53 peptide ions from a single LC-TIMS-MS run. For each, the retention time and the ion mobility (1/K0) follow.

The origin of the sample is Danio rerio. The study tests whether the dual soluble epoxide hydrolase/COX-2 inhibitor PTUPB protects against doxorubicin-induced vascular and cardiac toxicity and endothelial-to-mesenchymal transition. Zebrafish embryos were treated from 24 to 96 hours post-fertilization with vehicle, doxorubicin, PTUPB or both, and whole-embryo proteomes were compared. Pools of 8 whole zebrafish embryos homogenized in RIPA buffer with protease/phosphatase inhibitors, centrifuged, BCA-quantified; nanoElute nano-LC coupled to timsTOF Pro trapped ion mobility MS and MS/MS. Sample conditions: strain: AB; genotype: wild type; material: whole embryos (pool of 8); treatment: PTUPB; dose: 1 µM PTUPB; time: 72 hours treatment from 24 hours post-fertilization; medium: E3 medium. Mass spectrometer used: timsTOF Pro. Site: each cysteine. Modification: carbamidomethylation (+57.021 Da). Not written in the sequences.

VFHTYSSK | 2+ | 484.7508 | 19.7 min | 0.808
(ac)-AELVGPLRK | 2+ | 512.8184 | 60.1 min | 0.825
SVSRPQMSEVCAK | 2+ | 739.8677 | 24.2 min | 0.984
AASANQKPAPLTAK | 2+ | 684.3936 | 20.7 min | 0.966
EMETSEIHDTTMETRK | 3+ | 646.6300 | 24.7 min | 0.858
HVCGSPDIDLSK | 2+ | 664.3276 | 27.4 min | 0.921
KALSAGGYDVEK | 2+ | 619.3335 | 24.0 min | 0.912
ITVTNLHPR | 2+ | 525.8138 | 26.8 min | 0.843
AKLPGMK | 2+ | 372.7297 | 22.9 min | 0.721
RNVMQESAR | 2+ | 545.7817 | 18.3 min | 0.830
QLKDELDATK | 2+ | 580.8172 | 24.3 min | 0.890
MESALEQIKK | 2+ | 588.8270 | 27.1 min | 0.865
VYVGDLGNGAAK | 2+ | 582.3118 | 28.9 min | 0.888
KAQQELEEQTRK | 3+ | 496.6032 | 17.9 min | 0.769
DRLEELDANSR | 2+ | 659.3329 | 25.5 min | 0.920
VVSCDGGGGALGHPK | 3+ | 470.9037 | 21.3 min | 0.776
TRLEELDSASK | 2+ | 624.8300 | 24.4 min | 0.894
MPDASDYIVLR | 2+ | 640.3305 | 61.2 min | 0.892
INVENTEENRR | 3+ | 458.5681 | 20.3 min | 0.734
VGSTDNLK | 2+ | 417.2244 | 18.2 min | 0.726
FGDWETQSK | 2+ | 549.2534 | 28.8 min | 0.820
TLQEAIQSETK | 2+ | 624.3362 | 29.1 min | 0.889
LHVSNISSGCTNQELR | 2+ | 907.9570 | 61.7 min | 1.069
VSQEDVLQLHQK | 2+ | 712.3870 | 60.4 min | 0.997
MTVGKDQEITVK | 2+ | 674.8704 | 26.6 min | 0.971
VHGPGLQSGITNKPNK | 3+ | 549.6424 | 23.3 min | 0.831
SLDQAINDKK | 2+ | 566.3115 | 21.8 min | 0.868
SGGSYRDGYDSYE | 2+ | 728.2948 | 24.6 min | 0.932
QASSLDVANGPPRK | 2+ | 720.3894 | 23.9 min | 1.001
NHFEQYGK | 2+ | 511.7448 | 19.5 min | 0.819
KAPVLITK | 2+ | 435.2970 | 24.4 min | 0.754
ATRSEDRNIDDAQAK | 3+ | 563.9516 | 17.6 min | 0.780
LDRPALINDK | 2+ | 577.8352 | 27.8 min | 0.883
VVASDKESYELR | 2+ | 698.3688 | 24.8 min | 0.989
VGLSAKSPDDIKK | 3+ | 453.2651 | 23.5 min | 0.742
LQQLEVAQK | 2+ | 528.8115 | 26.7 min | 0.822
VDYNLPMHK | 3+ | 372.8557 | 29.4 min | 0.690
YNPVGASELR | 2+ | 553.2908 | 29.3 min | 0.846
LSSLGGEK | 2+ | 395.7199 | 20.5 min | 0.721
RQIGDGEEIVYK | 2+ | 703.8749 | 27.7 min | 0.953
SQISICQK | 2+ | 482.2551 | 23.6 min | 0.792
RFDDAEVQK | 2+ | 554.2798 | 20.9 min | 0.839
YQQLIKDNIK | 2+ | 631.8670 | 28.4 min | 0.910
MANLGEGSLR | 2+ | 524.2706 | 29.0 min | 0.820
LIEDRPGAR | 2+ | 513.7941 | 20.5 min | 0.809
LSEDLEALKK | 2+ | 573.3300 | 29.3 min | 0.885
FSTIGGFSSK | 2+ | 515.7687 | 33.7 min | 0.834
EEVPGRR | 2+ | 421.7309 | 16.1 min | 0.735
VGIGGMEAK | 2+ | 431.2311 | 26.8 min | 0.760
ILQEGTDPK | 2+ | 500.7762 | 21.6 min | 0.813
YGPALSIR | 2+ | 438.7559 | 56.8 min | 0.765
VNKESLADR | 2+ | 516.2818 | 18.4 min | 0.818
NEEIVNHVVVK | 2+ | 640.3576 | 28.0 min | 0.925